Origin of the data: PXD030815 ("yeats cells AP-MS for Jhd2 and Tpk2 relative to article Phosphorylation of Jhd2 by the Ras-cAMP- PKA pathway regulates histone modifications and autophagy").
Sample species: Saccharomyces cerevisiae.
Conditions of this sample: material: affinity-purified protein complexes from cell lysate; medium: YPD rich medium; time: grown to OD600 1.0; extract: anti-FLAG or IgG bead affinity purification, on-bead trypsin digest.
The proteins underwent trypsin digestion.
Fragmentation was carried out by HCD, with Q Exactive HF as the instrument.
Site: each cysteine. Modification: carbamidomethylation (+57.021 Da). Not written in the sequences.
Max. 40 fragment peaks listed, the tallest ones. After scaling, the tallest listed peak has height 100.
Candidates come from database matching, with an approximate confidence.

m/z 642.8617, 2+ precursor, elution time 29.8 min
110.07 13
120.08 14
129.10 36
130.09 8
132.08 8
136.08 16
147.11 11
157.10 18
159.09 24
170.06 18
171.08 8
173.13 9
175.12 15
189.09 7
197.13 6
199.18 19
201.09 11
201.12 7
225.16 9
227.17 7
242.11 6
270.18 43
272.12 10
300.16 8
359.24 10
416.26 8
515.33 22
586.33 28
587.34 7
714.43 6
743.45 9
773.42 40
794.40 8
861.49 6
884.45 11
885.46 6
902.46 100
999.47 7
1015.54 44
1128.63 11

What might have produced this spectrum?
* GVLIEEEGVALR | 99%

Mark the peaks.
a_2+ at 129.10, b_2+ at 157.10, y_1+ at 175.12, internal LI-CO at 199.18, internal LI at 227.17, b_3+ at 270.18, y_3+ at 359.24, y_5+ at 515.33, y_7+ at 773.42, y_8-H2O+ at 884.45, y_8+ at 902.46, y_9+ at 1015.54, y_10+ at 1128.63

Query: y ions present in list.
y1, y3, y5, y7, y8, y9 and y10.